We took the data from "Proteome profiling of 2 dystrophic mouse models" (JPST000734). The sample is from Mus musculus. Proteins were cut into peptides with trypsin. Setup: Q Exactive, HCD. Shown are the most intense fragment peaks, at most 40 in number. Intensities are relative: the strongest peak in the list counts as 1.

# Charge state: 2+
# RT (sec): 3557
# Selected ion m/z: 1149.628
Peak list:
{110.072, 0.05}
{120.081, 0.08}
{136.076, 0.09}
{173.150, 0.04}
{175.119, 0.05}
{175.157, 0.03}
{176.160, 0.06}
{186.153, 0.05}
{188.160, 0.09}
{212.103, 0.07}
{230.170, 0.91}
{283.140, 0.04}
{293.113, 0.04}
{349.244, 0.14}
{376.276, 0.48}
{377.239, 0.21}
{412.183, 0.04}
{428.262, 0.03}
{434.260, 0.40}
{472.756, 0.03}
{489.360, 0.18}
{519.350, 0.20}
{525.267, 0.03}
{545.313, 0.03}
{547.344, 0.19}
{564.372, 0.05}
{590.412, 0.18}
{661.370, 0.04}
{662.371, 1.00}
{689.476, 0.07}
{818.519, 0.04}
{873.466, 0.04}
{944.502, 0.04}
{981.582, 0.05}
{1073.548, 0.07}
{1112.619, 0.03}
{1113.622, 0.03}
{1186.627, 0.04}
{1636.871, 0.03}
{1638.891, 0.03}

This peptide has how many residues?
Number of residues: 16.

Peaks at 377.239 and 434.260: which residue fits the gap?
The interval measures 57.021 and matches glycine (G), residue mass 57.021.

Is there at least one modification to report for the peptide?
Yes, the following: a TMT 6/10/11-plex tag on the N-terminus and a TMT 6/10/11-plex tag on K16.

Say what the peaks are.
376.28 y1 +K[TMT6plex], 489.36 y2 +L, 590.41 y3 +T, 689.48 y4 +V, 818.52 y5 +E, 981.58 y6 +Y, 1112.62 y7 +M, 1636.87 y12, 377.24 b1 +[TMT6plex]-F, 434.26 b2 +G, 547.34 b3 +I, 662.37 b4 +D, 873.47 b6 +PN, 944.50 b7 +A, 1073.55 b8 +E, 1186.63 b9 +L, 349.24 a1, 519.35 a3, 212.10 int(PN), 283.14 int(PNA), 293.11 int(YE), 412.18 int(PNAE), 525.27 int(PNAEL), 120.08 F immonium, 136.08 Y immonium, 230.17 intact tag, 1113.62 y7 M+1

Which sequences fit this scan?
  [TMT6plex]-FGIDPNAELMYEVTLK[TMT6plex]: 0.99

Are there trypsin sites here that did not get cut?
It has none.